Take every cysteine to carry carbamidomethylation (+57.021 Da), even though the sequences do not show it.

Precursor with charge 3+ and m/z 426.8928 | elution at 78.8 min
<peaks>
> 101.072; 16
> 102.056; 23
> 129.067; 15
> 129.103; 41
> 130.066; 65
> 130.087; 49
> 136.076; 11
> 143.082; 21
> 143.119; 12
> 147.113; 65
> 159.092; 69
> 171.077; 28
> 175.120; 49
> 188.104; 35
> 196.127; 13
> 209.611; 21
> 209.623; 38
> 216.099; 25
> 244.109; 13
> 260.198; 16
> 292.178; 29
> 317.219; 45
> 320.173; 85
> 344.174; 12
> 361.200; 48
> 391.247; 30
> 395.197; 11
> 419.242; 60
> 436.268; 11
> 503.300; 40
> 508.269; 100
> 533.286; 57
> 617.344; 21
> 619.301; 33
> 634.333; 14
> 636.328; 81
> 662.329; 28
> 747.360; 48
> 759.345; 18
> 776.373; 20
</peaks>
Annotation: 102.056 (imm E), 129.103 (y1-H2O+), 130.087 (y1-NH3+), 136.076 (imm Y), 147.113 (y1+), 159.092 (imm W), 244.109 (int WG), 260.198 (y2+), 292.178 (a2+), 317.219 (y3+), 320.173 (b2+), 391.247 (a3+), 419.242 (b3+), 503.300 (y4+), 533.286 (b4+), 617.344 (y5+), 634.333 (a5+), 662.329 (b5+), 759.345 (b6-NH3+), 776.373 (b6+)
Top hit: RYVNENWGIK
Probability: 0.99
Elemental formula: C58H87N17O16
Precursor error: +3.8 ppm
Matched intensity: 52%
Cleavages seen: 8 of 9
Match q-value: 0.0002
Protein match: NADH dehydrogenase [ubiquinone] iron-sulfur protein 6, mitochondrial (ND-13A, Q9VMU0)
Location: 61-70
Order not fixed by the main ion series: R1-Y2

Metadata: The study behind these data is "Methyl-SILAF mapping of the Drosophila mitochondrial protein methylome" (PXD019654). The sample was sourced from Drosophila melanogaster. Enzyme used for proteolysis: trypsin. Dissociation method: HCD.